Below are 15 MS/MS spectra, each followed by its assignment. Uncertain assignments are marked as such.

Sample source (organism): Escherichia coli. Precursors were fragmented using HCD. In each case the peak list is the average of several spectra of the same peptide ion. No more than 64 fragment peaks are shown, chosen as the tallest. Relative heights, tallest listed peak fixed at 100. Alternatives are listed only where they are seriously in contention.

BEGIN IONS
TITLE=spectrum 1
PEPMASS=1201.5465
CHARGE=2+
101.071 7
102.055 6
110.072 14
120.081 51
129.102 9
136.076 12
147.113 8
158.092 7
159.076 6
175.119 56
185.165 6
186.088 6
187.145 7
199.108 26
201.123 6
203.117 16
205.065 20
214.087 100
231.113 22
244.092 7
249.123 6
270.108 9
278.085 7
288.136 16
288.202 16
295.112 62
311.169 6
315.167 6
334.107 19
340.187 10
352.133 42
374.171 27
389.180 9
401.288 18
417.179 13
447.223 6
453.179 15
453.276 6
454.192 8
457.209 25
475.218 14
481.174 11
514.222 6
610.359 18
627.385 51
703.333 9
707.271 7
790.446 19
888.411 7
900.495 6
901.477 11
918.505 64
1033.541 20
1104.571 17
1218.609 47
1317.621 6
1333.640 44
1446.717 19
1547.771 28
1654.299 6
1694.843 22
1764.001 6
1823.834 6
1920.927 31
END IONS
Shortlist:
1. FM[+15.9949]GEPEFTIDN[+0.9840]ADQYPEILR (0.99)
Molecular formula: C107H156N24O37S
Calculated monoisotopic mass: 2401.0784 Da
Intensity explained: 58%
Backbone bonds with an ion: 12 of 19
From protein: Glycine--tRNA ligase beta subunit (glyS, P00961)
Explained peaks:
175.12: y1
288.20: y2
401.29: y3
627.39: y5
790.45: y6
918.51: y7
1033.54: y8
1104.57: y9
295.11: b2
352.13: b3
481.17: b4
707.27: b6
158.09: y1-17
610.36: y5-17
900.50: y7-18
901.48: y7-17
231.11: b2-64
288.14: b3-64
417.18: b4-64
453.18: a4
205.07: internal M[+15.9949]G
244.09: internal DQ
249.12: internal FT
334.11: internal M[+15.9949]GE
340.19: internal PEI
374.17: internal PEF
389.18: internal QYP
453.28: internal PEIL
475.22: internal PEFT
703.33: internal PEFTID
101.07: Imm-Q
102.06: Imm-E
120.08: Imm-F
136.08: Imm-Y

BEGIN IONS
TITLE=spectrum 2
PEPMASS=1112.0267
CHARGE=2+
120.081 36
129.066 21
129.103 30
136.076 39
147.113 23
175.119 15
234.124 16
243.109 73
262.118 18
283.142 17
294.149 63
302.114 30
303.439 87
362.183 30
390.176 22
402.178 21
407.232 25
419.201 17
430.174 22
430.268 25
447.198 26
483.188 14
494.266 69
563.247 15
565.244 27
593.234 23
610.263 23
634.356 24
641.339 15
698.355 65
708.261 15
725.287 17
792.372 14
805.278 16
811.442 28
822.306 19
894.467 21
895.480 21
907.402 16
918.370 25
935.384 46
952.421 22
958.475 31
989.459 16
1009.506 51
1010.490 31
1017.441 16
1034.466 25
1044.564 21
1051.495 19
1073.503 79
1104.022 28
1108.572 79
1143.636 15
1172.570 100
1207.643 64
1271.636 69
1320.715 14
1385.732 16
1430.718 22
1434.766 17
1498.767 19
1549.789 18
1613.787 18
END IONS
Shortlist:
1. GANFGYDNLVVDM[+15.9949]LGFSIM[+15.9949]K (0.99)
Molecular formula: C99H151N23O31S2
Calculated monoisotopic mass: 2222.0388 Da
Intensity explained: 77%
Backbone bonds with an ion: 17 of 19
From protein: 2-dehydro-3-deoxyphosphooctonate aldolase (kdsA, P0A715)
Explained peaks:
147.11: y1
294.15: y2
407.23: y3
494.27: y4
641.34: y5
698.36: y6
811.44: y7
958.48: y8
1073.50: y9
1172.57: y10
1271.64: y11
1498.77: y13
1613.79: y14
129.07: b2
243.11: b3
390.18: b4
447.20: b5
610.26: b6
725.29: b7
952.42: b9
1051.50: b10
129.10: y1-18
430.27: y4-64
634.36: y6-64
894.47: y8-64
1009.51: y9-64
1108.57: y10-64
1207.64: y11-64
1320.72: y12-64
1434.77: y13-64
1549.79: y14-64
430.17: b5-17
593.23: b6-17
708.26: b7-17
822.31: b8-17
935.38: b9-17
1034.47: b10-17
362.18: a4
419.20: a5
234.12: internal NF-28
262.12: internal NF
483.19: internal FGYD
120.08: Imm-F
136.08: Imm-Y
895.48: y8-64 isotope

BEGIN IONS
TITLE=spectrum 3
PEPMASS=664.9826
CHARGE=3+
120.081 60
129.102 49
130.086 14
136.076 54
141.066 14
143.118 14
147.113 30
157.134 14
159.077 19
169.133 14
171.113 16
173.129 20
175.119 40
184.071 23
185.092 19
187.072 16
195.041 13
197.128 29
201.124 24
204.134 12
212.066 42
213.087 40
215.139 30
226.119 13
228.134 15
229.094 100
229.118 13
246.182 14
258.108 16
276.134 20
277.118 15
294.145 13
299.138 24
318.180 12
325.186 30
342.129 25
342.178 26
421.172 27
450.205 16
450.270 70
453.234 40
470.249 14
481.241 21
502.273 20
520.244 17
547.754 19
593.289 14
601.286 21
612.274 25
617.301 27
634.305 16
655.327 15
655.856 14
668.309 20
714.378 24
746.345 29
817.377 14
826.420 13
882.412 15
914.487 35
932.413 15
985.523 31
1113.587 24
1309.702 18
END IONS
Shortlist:
1. GEN[+0.9840]GNLVITPDGNVMYNGK (0.70)
2. GENGN[+0.9840]LVITPDGNVMYNGK (0.20)
Too few site-determining ions to place the modification firmly.
From protein: Uncharacterized protein YggN (yggN, P0ADS9)
Explained peaks under the best match:
147.11: y1
204.13: y2
318.18: y3
481.24: y4
612.27: y5
882.41: y8
547.75: y10(2+)
187.07: b2
129.10: y1-18
130.09: y1-17
159.08: a2
136.08: Imm-Y

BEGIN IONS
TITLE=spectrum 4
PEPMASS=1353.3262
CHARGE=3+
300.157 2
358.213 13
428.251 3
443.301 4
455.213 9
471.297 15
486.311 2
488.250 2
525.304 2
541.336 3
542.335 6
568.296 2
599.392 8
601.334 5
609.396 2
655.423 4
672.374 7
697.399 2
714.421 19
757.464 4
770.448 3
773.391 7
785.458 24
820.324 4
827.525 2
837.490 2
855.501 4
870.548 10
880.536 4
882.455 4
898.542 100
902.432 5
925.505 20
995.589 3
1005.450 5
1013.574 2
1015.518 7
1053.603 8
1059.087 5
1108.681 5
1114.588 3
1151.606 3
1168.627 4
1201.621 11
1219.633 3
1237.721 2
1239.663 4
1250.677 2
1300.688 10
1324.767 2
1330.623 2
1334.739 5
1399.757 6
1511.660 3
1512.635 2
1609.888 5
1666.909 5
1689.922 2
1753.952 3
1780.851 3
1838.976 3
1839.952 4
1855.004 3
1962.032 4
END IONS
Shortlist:
1. GFYAEHDGKPFFDGLVEFM[+15.9949]TSGPIVVSVLEGENAVQR (0.90)
Molecular formula: C184H273N45O57S
Calculated monoisotopic mass: 4056.9568 Da
Intensity explained: 18%
Backbone bonds with an ion: 15 of 36
From protein: Nucleoside diphosphate kinase (ndk, P0A763)
Explained peaks:
773.39: y7
902.43: y8
1015.52: y9
1114.59: y10
1201.62: y11
1300.69: y12
1399.76: y13
1609.89: y15
1666.91: y16
1753.95: y17
1855.00: y18
820.32: b7
1005.45: b9
1511.66: b13
1780.85: b16

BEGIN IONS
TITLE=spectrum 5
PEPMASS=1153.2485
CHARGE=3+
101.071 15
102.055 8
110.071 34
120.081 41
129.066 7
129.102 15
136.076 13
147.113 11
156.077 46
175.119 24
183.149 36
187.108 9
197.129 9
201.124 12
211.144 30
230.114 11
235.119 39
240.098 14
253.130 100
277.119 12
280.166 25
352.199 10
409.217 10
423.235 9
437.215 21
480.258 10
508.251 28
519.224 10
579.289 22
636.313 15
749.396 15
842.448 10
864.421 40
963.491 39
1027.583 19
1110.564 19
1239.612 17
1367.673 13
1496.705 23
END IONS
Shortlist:
1. GEIHAAGLDVFEQEPLSVDSPLLSM[+15.9949]ANVVAVPH (0.90)
Molecular formula: C153H241N39O50S
Calculated monoisotopic mass: 3456.7235 Da
Intensity explained: 82%
Backbone bonds with an ion: 15 of 32
From protein: Glyoxylate/hydroxypyruvate reductase B (ghrB, P37666)
Explained peaks:
156.08: y1
253.13: y2
352.20: y3
423.24: y4
437.22: b4
508.25: b5
579.29: b6
636.31: b7
749.40: b8
864.42: b9
963.49: b10
1110.56: b11
1239.61: b12
1367.67: b13
1496.71: b14
235.12: y2-18
409.22: a4
480.26: a5
129.07: internal AG
183.15: internal PL-28
187.11: internal SV
197.13: internal VP
201.12: internal LS
211.14: internal PL
277.12: internal FE
101.07: Imm-Q
102.06: Imm-E
110.07: Imm-H
120.08: Imm-F

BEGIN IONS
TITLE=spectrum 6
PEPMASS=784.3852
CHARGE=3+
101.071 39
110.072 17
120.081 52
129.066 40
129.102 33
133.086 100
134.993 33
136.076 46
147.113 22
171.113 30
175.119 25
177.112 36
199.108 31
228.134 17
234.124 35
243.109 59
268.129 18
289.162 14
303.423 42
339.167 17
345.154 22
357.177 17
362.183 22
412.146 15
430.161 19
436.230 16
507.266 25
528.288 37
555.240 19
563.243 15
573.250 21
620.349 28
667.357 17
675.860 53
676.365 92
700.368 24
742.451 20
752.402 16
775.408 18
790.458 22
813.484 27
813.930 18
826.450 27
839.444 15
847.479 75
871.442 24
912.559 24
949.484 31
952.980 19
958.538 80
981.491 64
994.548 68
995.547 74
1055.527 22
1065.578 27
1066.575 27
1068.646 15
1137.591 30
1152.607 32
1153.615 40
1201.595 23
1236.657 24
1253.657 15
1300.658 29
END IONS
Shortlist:
1. GANFGYDNLVVDM[+15.9949]LGFSIM[+15.9949]KK (0.99)
Molecular formula: C105H163N25O32S2
Calculated monoisotopic mass: 2350.1337 Da
Intensity explained: 31%
Backbone bonds with an ion: 11 of 20
From protein: 2-dehydro-3-deoxyphosphooctonate aldolase (kdsA, P0A715)
Explained peaks:
147.11: y1
826.45: y7
1201.60: y10
1300.66: y11
700.37: y12(2+)
813.93: y14(2+)
871.44: y15(2+)
952.98: y16(2+)
981.49: y17(2+)
129.07: b2
243.11: b3
129.10: y1-18
752.40: y6-17
1137.59: y10-64
1236.66: y11-64
839.44: y15-64(2+)
949.48: y17-64(2+)
101.07: a2
120.08: Imm-F
136.08: Imm-Y

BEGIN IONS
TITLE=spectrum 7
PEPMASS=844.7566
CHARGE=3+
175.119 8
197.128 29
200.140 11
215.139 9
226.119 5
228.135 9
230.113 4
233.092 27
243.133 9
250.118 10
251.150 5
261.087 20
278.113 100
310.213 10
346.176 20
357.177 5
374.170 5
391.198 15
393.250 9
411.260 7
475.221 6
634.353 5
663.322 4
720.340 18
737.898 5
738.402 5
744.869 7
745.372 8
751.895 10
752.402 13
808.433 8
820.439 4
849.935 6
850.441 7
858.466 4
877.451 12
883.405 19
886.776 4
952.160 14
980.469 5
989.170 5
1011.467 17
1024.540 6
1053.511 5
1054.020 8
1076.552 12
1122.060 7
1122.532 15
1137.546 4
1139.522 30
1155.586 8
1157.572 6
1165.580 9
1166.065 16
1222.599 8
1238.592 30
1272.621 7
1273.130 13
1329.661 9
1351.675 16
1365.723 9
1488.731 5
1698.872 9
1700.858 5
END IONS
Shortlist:
1. GAIN[+0.9840]WDLM[+15.9949]PQISIGAAGWTTLGSR (0.90)
Molecular formula: C112H174N30O35S
Calculated monoisotopic mass: 2531.2479 Da
Intensity explained: 11%
Backbone bonds with an ion: 6 of 23
From protein: Protease 7 (ompT, P09169)
Explained peaks:
175.12: y1
634.35: y6
820.44: y7
877.45: y8
1076.55: y11
357.18: b4
1137.55: y21-17(2+)
1238.59: b11-18

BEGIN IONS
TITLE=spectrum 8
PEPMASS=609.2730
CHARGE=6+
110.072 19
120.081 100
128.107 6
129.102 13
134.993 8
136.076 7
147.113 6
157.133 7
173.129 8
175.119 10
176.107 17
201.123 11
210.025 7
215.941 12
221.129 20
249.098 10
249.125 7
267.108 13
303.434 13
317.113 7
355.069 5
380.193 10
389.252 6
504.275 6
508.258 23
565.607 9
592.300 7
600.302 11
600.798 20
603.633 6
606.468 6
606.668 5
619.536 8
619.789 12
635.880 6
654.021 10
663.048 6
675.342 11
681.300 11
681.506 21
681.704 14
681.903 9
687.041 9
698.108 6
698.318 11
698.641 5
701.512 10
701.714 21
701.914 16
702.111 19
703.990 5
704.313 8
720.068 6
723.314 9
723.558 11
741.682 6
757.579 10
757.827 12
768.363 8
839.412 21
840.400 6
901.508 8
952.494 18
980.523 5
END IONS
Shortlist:
1. FTDIFHGADGDDHIEGN[+0.9840]DGNDRLYGDKGNDTLR (0.45)
2. FTDIFHGADGDDHIEGNDGN[+0.9840]DRLYGDKGNDTLR (0.35)
3. FTDIFHGADGDDHIEGNDGNDRLYGDKGN[+0.9840]DTLR (0.05)
Too few site-determining ions to place the modification firmly.
Explained peaks under the best match:
175.12: y1
389.25: y3
504.28: y4
675.34: y6
380.19: y10(3+)
508.26: y13(3+)
603.63: y16(3+)
703.99: y19(3+)
741.68: y20(3+)
249.13: b2
600.30: y5-18
221.13: a2
110.07: Imm-H
120.08: Imm-F
136.08: Imm-Y
704.31: y19(3+) isotope

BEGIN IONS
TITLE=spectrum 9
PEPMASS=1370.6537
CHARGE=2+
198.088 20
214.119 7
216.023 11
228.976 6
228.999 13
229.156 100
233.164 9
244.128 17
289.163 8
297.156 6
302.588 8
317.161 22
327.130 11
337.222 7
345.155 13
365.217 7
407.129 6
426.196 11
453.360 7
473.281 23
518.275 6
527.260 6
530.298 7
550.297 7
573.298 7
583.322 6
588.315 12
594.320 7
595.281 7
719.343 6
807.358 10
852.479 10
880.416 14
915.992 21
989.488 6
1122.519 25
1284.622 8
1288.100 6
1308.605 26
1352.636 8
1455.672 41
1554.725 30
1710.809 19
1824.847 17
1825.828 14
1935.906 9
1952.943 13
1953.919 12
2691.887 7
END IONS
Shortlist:
1. FITPDNVQN[+0.9840]GVVFWNQYEDALNR (0.85)
2. FITPDN[+0.9840]VQNGVVFWNQYEDALNR (0.15)
Too few site-determining ions to place the modification firmly.
Molecular formula: C124H178N32O39
Calculated monoisotopic mass: 2739.2929 Da
Intensity explained: 41%
Backbone bonds with an ion: 11 of 22
From protein: Membrane-bound lytic murein transglycosylase B (mltB, P41052)
Explained peaks under the best match:
289.16: y2
473.28: y4
588.32: y5
880.42: y7
1122.52: y9
1308.61: y10
1455.67: y11
1554.73: y12
1710.81: y14
1825.83: y15
1953.92: y16
719.34: y11-18(2+)
1935.91: y16-18
1288.10: y22-18(2+)
233.16: a2
327.13: internal PDN
426.20: internal PDNV

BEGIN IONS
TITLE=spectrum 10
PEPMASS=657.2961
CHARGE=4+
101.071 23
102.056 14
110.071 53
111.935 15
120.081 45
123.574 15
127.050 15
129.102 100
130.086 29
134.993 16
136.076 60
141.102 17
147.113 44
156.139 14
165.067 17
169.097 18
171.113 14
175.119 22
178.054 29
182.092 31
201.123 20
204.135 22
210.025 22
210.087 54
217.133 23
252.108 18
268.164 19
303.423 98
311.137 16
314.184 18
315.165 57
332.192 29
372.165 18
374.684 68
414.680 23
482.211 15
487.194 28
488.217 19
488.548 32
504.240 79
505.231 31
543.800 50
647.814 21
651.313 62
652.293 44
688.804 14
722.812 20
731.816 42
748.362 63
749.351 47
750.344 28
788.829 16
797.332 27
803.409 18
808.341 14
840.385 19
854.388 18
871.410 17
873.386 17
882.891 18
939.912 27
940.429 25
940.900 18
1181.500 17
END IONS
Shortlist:
1. FSHDKSSTQYHGSMLGN[+0.9840]PFGDQGK (0.90)
Molecular formula: C113H164N32O39S
Calculated monoisotopic mass: 2625.1554 Da
Intensity explained: 53%
Backbone bonds with an ion: 10 of 23
Explained peaks:
147.11: y1
204.14: y2
332.19: y3
504.24: y5
651.31: y6
748.36: y7
374.68: y7(2+)
372.17: b3
487.19: b4
731.82: b13(2+)
488.22: b13(3+)
797.33: b14(2+)
939.91: b17(2+)
808.34: b22(3+)
129.10: y1-18
130.09: y1-17
314.18: y3-18
315.17: y3-17
722.81: b13-18(2+)
788.83: b14-17(2+)
171.11: internal LG
101.07: Imm-Q
110.07: Imm-H
120.08: Imm-F
136.08: Imm-Y
488.55: b13(3+) isotope
940.43: b17(2+) isotope

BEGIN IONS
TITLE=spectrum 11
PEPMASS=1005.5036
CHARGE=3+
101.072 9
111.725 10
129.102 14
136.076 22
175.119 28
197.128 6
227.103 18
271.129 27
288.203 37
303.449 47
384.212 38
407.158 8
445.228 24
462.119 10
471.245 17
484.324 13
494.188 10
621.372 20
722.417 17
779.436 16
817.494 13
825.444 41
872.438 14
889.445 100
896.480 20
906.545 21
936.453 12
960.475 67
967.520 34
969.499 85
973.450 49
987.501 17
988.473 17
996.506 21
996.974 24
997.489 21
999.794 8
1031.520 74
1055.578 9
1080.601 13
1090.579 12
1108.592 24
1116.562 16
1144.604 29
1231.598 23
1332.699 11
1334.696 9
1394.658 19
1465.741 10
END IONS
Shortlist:
1. GHISLITLASDPEMYNQLAAPM[+15.9949]LEDLR (0.90)
Molecular formula: C131H212N34O43S2
Calculated monoisotopic mass: 3013.4889 Da
Intensity explained: 55%
Backbone bonds with an ion: 12 of 26
From protein: Universal stress protein C (uspC, P46888)
Explained peaks:
175.12: y1
288.20: y2
889.45: y7
445.23: y7(2+)
960.48: y8
1031.52: y9
1144.60: y10
621.37: b6
722.42: b7
906.55: b9
1108.59: b11
1334.70: b13
1465.74: b14
825.44: y7-64
896.48: y8-64
967.52: y9-64
817.49: b8-18
1090.58: b11-18
1080.60: a11
227.10: internal PE
471.25: internal LEDL
101.07: Imm-Q
136.08: Imm-Y

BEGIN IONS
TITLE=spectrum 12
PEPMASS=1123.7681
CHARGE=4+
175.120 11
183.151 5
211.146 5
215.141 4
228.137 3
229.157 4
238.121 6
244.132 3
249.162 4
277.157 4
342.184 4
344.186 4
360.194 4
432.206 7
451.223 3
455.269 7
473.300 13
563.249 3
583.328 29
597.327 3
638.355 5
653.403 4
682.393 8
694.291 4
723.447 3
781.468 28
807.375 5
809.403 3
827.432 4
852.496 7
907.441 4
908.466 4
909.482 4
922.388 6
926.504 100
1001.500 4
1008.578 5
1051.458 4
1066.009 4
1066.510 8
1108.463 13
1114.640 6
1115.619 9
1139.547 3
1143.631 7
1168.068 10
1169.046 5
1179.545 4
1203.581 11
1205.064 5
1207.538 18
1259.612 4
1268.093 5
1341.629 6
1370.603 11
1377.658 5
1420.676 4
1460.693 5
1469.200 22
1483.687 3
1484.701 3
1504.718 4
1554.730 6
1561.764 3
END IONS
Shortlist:
1. FFHMMLDEGVYLAPSAFEAGFMSVAHSMEDINN[+0.9840]TIDAARR (0.50)
2. FFHMMLDEGVYLAPSAFEAGFMSVAHSMEDIN[+0.9840]NTIDAARR (0.40)
Too few site-determining ions to place the modification firmly.
From protein: Glutamate-1-semialdehyde 2,1-aminomutase (hemL, P23893)
Explained peaks under the best match:
175.12: y1
473.30: y4
1066.51: y19(2+)
1377.66: y25(2+)
1561.76: y29(2+)
432.21: b3
563.25: b4
694.29: b5
807.38: b6
922.39: b7
1051.46: b8
1108.46: b9
1207.54: b10
1370.60: b11
1483.69: b12
1554.73: b13
1460.69: y27-18(2+)
1179.55: a10
1484.70: b12 isotope

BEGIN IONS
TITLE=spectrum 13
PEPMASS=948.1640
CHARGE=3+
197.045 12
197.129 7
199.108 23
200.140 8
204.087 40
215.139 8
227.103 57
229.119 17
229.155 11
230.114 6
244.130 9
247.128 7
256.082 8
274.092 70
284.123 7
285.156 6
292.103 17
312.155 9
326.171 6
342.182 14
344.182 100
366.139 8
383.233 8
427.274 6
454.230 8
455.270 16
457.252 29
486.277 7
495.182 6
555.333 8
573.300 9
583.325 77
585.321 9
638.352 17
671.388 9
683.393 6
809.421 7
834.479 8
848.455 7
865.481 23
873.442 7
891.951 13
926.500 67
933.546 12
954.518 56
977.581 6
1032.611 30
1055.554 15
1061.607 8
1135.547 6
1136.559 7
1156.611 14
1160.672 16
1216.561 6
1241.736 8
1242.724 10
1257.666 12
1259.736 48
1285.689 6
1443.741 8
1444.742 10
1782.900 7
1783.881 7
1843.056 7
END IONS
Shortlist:
1. FGVSN[+0.9840]VN[+0.9840]GPISLVIWTTTPWTLPANR (0.90)
Molecular formula: C132H200N32O38
Calculated monoisotopic mass: 2841.4701 Da
Intensity explained: 14%
Backbone bonds with an ion: 7 of 25
Explained peaks:
457.25: y4
671.39: y6
954.52: y8
1055.55: y9
1156.61: y10
1257.67: y11
1443.74: y12
1444.74: y12 isotope

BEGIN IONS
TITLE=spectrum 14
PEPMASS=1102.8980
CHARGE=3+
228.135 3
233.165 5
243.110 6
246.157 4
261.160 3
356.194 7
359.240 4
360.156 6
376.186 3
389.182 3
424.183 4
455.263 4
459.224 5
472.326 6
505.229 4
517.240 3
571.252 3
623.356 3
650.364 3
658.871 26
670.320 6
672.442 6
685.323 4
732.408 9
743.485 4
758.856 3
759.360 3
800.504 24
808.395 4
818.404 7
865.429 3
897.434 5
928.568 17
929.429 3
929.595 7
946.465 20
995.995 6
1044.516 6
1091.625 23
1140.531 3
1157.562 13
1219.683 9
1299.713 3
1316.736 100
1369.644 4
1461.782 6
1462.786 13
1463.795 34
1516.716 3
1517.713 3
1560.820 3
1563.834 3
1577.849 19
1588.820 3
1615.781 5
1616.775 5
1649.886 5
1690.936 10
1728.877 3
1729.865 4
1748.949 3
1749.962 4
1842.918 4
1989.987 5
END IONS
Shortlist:
1. FLDEKGQQPNPDFVLN[+0.9840]FPQYQGASILLAR (0.90)
2. FLDEKGQQPN[+0.9840]PDFVLNFPQYQGASILLAR (0.05)
Too few site-determining ions to place the modification firmly.
Molecular formula: C152H228N38O45
Calculated monoisotopic mass: 3305.6721 Da
Intensity explained: 79%
Backbone bonds with an ion: 21 of 28
From protein: 3-isopropylmalate dehydratase small subunit (leuD, P30126)
Explained peaks under the best match:
246.16: y2
359.24: y3
472.33: y4
672.44: y6
743.49: y7
800.50: y8
928.57: y9
1091.63: y10
1219.68: y11
1316.74: y12
658.87: y12(2+)
1463.80: y13
732.41: y13(2+)
261.16: b2
376.19: b3
505.23: b4
818.40: b7
946.47: b8
1157.56: b10
1369.64: b12
685.32: b12(2+)
1516.72: b13
758.86: b13(2+)
1615.78: b14
808.40: b14(2+)
1728.88: b15
996.00: b17(2+)
1044.52: b18(2+)
1299.71: y12-17
650.36: y12-17(2+)
1560.82: y14-18
929.43: b8-17
1140.53: b10-17
233.17: a2
360.16: internal PDF
389.18: internal PQY
424.18: internal PNPD
459.22: internal PDFV
517.24: internal PQYQ
571.25: internal PNPDF
670.32: internal PNPDFV
759.36: b13(2+) isotope
1517.71: b13 isotope
1616.78: b14 isotope
1729.87: b15 isotope

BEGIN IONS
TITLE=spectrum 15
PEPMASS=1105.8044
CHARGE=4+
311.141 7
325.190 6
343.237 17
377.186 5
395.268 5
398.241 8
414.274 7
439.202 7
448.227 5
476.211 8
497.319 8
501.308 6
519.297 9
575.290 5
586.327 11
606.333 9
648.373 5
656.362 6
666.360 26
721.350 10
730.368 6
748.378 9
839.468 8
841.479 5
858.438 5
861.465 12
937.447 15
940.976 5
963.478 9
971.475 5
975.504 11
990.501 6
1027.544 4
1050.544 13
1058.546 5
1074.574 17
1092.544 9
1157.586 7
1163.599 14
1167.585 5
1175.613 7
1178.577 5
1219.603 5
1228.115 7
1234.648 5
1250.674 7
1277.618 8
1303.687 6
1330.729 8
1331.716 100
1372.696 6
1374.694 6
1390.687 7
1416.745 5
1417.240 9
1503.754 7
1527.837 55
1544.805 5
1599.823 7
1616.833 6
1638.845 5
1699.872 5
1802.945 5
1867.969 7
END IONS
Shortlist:
1. GGHPVNSVLNVTQAEQTFVFDN[+0.9840]VYFQPVPALLC[+57.0215]EFSAPVK (0.95)
Molecular formula: C203H303N49O60S
Calculated monoisotopic mass: 4419.1886 Da
Intensity explained: 65%
Backbone bonds with an ion: 22 of 39
From protein: Aminopeptidase N (pepN, P04825)
Explained peaks:
343.24: y3
414.27: y4
501.31: y5
648.37: y6
937.45: y8
1050.54: y9
1163.60: y10
1234.65: y11
1331.72: y12
666.36: y12(2+)
1527.84: y14
1802.95: y16
448.23: b5
748.38: b8
861.47: b9
975.50: b10
1074.57: b11
1175.61: b12
1303.69: b13
1374.69: b14
1503.75: b15
1178.58: b22(2+)
1228.12: b23(2+)
1638.85: y15-17
730.37: b8-18
858.44: b17-17(2+)
1219.60: b23-17(2+)
311.14: internal YF
325.19: internal QPV
377.19: internal QTF
395.27: internal PALL
439.20: internal YFQ